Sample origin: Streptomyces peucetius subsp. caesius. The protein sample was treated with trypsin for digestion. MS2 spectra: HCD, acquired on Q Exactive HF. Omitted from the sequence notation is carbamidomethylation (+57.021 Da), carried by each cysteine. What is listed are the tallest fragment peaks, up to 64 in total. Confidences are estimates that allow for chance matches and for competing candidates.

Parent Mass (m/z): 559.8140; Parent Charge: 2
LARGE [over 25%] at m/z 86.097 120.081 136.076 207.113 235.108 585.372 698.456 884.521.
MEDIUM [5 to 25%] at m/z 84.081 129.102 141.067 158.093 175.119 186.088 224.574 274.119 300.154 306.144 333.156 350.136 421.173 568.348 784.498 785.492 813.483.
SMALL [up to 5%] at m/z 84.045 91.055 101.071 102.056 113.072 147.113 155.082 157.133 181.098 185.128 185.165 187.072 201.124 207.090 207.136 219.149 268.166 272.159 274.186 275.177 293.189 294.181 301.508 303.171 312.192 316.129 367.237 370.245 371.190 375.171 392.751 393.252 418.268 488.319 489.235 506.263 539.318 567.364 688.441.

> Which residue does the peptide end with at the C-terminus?
R, arginine.

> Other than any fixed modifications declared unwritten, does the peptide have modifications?
None.

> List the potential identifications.
AYADIPTLVR [99%]

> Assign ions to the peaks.
m/z 175.12: y1
m/z 274.19: y2
m/z 488.32: y4
m/z 585.37: y5
m/z 293.19: y5++
m/z 698.46: y6
m/z 813.48: y7
m/z 884.52: y8
m/z 235.11: b2
m/z 306.14: b3
m/z 421.17: b4
m/z 158.09: y1-NH3
m/z 370.25: y3-NH3
m/z 567.36: y5-H2O
m/z 568.35: y5-NH3
m/z 207.11: a2
m/z 187.07: internal-AD
m/z 294.18: internal-IPT-H2O
m/z 300.15: internal-ADI
m/z 312.19: internal-IPT
m/z 350.14: internal-YAD
m/z 86.10: Imm-L/I
m/z 136.08: Imm-Y

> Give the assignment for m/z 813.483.
At m/z 813.483 the ion is y7, which denotes the last 7 residues (DIPTLVR), charge 1+.

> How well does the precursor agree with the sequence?
Compared with the calculated m/z (559.8139), the error amounts to +0.3 ppm.

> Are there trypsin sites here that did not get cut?
The peptide contains none.

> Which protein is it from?
S-adenosylmethionine synthase (metK, A0ABY6I250), residues 61 to 70 (shared; other genes: 1).